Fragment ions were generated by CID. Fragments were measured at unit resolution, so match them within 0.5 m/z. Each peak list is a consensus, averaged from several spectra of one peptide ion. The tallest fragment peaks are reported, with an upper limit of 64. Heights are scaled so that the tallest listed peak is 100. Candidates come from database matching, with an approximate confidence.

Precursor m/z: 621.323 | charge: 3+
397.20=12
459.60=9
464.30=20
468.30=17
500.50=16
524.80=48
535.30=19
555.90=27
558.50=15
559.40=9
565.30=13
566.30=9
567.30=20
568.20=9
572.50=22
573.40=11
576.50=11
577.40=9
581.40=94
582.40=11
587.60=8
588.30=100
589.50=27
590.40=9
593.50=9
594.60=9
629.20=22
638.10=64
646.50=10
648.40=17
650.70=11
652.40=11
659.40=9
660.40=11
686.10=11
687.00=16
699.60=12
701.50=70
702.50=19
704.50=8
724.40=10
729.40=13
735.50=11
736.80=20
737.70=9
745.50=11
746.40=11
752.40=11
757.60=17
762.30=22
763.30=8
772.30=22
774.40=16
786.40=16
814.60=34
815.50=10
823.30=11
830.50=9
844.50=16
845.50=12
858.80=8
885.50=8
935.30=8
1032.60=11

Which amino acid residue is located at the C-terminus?
Lysine (K)

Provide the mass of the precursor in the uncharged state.
1860.947 Da, from (m/z − 1.00728) × 3.

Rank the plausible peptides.
M(ox)KADNPFDLLLPAAMAK, confident, 99%

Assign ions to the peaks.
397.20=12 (n/a)
459.60=9 (n/a)
464.30=20 (y9^2+)
468.30=17 (b8^2+)
500.50=16 (n/a)
524.80=48 (b9^2+)
535.30=19 (n/a)
555.90=27 (n/a)
558.50=15 (n/a)
559.40=9 (n/a)
565.30=13 (n/a)
566.30=9 (n/a)
567.30=20 (n/a)
568.20=9 (n/a)
572.50=22 (n/a)
573.40=11 (n/a)
576.50=11 (n/a)
577.40=9 (n/a)
581.40=94 (b10^2+)
582.40=11 (n/a)
587.60=8 (n/a)
588.30=100 (y6)
589.50=27 (n/a)
590.40=9 (n/a)
593.50=9 (n/a)
594.60=9 (n/a)
629.20=22 (n/a)
638.10=64 (b11^2+)
646.50=10 (n/a)
648.40=17 (n/a)
650.70=11 (n/a)
652.40=11 (n/a)
659.40=9 (n/a)
660.40=11 (n/a)
686.10=11 (n/a)
687.00=16 (n/a)
699.60=12 (n/a)
701.50=70 (y7)
702.50=19 (y7 iso1)
704.50=8 (n/a)
724.40=10 (n/a)
729.40=13 (n/a)
735.50=11 (n/a)
736.80=20 (n/a)
737.70=9 (n/a)
745.50=11 (n/a)
746.40=11 (n/a)
752.40=11 (n/a)
757.60=17 (b14^2+)
762.30=22 (n/a)
763.30=8 (n/a)
772.30=22 (n/a)
774.40=16 (n/a)
786.40=16 (n/a)
814.60=34 (y8)
815.50=10 (y8 iso1)
823.30=11 (b15^2+)
830.50=9 (n/a)
844.50=16 (n/a)
845.50=12 (n/a)
858.80=8 (b16^2+)
885.50=8 (n/a)
935.30=8 (n/a)
1032.60=11 (n/a)